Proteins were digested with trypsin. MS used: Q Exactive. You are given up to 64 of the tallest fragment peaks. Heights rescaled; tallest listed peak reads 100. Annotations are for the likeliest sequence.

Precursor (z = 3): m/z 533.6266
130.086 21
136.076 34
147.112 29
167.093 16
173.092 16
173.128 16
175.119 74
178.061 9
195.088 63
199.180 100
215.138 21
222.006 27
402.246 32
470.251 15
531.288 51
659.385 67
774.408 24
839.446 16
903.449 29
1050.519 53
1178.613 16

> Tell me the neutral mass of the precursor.
Neutral mass: 1597.858 Da; formula: (m/z − 1.00728) × 3.

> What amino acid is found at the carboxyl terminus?
Arginine, symbol R.

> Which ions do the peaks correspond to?
y1 175.12 | y3 402.25 | y4 531.29 | y5 659.39 | y6 774.41 | y7 903.45 | y8 1050.52 | y9 1178.61 | a2 199.18 | GH-CO internal 167.09 | GH internal 195.09 | GHKF internal 470.25

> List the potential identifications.
LIGHKFEDKEVQR
Certainty: 0.99

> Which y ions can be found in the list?
y1, y3, y4, y5, y6, y7, y8 and y9.

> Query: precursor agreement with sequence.
The theoretical value, m/z 533.6265, yields a relative error of +0.2 ppm.

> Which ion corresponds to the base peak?
Peak m/z 199.180 -> a2: the first 2 residues (LI), charge 1+, minus CO.